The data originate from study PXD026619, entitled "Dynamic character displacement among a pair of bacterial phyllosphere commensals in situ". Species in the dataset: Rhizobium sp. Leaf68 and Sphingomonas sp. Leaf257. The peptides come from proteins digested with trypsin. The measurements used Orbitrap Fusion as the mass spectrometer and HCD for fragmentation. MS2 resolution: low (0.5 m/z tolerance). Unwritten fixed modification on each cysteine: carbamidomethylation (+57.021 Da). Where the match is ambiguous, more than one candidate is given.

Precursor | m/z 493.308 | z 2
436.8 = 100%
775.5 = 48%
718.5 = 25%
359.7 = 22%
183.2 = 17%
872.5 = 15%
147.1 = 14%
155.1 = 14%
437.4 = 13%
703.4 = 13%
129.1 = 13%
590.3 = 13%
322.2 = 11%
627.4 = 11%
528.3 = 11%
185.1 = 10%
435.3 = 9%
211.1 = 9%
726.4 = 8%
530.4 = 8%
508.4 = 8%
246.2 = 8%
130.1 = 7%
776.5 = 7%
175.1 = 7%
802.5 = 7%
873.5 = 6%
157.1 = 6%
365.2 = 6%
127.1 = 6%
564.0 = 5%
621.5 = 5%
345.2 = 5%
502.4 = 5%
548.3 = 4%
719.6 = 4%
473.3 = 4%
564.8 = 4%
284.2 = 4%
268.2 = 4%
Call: LPGPLYVVK (0.99)
PTMs: none; Calculated mass: 984.6008 Da; Intensity explained: 64%; Bond coverage: 8 of 8; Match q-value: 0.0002; Neutral mass: 984.601 Da; Order taken from the database: none
Annotated peaks: y8++ (436.8), y7 (775.5), y6 (718.5), y6++ (359.7), a2 (183.2), y8 (872.5), y1 (147.1), y1-H2O (129.1), b2 (211.1), y4 (508.4), y2 (246.2), y7 isotope (776.5), y8 isotope (873.5), b4 (365.2), y5 (621.5), y3 (345.2), y6 isotope (719.6), b3 (268.2)